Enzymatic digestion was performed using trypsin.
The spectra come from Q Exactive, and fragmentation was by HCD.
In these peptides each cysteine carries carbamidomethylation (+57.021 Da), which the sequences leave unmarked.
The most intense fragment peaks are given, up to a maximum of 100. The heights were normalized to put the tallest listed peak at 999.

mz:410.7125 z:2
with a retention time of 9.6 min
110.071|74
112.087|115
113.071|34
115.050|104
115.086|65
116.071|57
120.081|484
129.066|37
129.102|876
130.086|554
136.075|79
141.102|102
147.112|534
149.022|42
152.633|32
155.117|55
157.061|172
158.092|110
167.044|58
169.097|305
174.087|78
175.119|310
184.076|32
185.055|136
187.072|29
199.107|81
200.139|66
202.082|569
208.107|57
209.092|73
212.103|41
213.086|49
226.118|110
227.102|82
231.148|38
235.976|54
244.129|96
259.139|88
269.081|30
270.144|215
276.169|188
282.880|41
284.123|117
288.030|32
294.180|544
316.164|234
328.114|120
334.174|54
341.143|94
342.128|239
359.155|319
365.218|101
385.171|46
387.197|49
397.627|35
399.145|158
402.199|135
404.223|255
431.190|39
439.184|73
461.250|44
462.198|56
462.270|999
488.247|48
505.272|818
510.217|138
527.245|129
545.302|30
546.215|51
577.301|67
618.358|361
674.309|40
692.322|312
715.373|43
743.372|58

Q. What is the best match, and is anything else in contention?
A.
  KDDPAFK (almost certain, 99%)

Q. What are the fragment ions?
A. 120.08 -> Imm-F; 129.10 -> y1-H2O; 130.09 -> y1-NH3; 141.10 -> int(PA-CO); 147.11 -> y1; 169.10 -> int(PA); 213.09 -> int(DP); 226.12 -> b2-H2O; 227.10 -> b2-NH3; 244.13 -> b2; 276.17 -> y2-H2O; 284.12 -> int(DPA); 294.18 -> y2; 316.16 -> int(PAF); 328.11 -> int(DDP); 341.14 -> b3-H2O; 342.13 -> b3-NH3; 359.16 -> b3; 365.22 -> y3; 402.20 -> p-NH3++; 431.19 -> int(DPAF); 439.18 -> b4-NH3; 462.27 -> y4; 510.22 -> b5-NH3; 527.25 -> b5; 577.30 -> y5; 674.31 -> b6; 692.32 -> y6

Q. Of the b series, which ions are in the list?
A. b2, b3, b5 and b6.

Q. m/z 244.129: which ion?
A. At m/z 244.129 the ion is b2, which denotes the first 2 residues (KD), charge 1+.

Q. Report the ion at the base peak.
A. The signal at m/z 462.270 is annotated y4: the last 4 residues (PAFK), charge 1+.

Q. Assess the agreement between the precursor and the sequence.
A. Referenced to the computed m/z of 410.7136, the error is -2.7 ppm.